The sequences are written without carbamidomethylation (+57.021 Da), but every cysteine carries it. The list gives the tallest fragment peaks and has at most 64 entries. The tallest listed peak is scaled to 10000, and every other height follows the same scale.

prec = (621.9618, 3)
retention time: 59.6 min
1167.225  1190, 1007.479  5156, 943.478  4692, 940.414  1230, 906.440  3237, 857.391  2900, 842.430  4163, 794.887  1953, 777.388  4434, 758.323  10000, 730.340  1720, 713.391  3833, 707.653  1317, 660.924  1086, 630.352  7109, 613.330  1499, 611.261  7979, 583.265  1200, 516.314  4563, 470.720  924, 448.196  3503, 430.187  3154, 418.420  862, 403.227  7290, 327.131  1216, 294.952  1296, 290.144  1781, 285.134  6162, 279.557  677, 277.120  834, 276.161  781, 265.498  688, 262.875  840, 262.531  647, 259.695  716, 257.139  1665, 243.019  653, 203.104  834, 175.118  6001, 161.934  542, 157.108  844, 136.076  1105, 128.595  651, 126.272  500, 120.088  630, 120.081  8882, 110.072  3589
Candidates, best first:
* HFYYFVTEM(ox)NLIDR | 0.99
Modified residues: oxidation on M9
Elemental formula: C87H122N20O24S
Explained intensity: 84%
Protein: MOB kinase activator 3B (MOB3B, Q86TA1)
Location: 188-201
Species: Homo sapiens
Observed mass: 1862.864 Da
Residues the ladder does not order: H1-F2
Ion assignments: immonium H at 110.072 | immonium F at 120.081 | immonium Y at 136.076 | y1-H2O at 157.108 | y1 at 175.118 | a2 at 257.139 | b2 at 285.134 | y2 at 290.144 | YY internal at 327.131 | y3 at 403.227 | b3-H2O at 430.187 | b3 at 448.196 | b7-H2O++ at 470.720 | y4 at 516.314 | a4 at 583.265 | b4 at 611.261 | y5-NH3 at 613.330 | y5 at 630.352 | y6-CH4SO at 713.391 | b5 at 758.323 | y6 at 777.388 | y7-CH4SO at 842.430 | b6 at 857.391 | y7 at 906.440 | y8-CH4SO at 943.478 | y8 at 1007.479

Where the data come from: Derived from Homo sapiens. The protease here was trypsin. MS2 fragmentation method: HCD.